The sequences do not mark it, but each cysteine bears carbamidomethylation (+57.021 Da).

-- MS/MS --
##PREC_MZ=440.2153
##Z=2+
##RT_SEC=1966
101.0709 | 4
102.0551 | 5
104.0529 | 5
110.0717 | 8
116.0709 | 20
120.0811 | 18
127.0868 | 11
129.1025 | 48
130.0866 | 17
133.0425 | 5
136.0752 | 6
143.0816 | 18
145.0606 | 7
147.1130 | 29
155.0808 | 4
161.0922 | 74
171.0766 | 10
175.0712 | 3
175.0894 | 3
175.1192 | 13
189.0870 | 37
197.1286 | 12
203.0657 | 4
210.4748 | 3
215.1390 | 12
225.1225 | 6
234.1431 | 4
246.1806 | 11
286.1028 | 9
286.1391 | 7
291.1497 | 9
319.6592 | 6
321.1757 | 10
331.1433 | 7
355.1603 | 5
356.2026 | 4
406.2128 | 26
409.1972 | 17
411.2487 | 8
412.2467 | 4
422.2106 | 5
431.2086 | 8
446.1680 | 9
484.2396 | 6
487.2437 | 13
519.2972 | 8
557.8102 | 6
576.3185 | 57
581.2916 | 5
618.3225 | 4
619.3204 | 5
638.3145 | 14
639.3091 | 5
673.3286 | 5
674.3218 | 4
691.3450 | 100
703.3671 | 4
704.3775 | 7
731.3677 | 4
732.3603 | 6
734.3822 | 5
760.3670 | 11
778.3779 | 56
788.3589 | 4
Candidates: {"TSDGLCVK": "99%"}
Monoisotopic mass: 878.4168 Da; Cleavages seen: 7 of 7; Source protein: Tyrosine-protein kinase FRK (FRK, P42685); Location: 196-203
Explained peaks: 129.1025 y_1-H2O, 130.0866 y_1-NH3, 133.0425 C(cam) immonium, 147.1130 y_1, 161.0922 a_2, 171.0766 b_2-H2O, 175.0712 int. SD-CO, 189.0870 b_2, 203.0657 int. SD, 246.1806 y_2, 286.1028 b_3-H2O, 286.1391 int. DGL, 331.1433 int. GLC, 406.2128 y_3, 431.2086 precursor-H2O++, 446.1680 int. DGLC, 519.2972 y_4, 576.3185 y_5, 673.3286 y_6-H2O, 674.3218 y_6-NH3, 691.3450 y_6, 760.3670 y_7-H2O, 778.3779 y_7

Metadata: In terms of species, the sample is from Homo sapiens. Conditions of this sample: material: cultured breast cancer cells. The protein sample was treated with trypsin for digestion. The fragments were produced by HCD.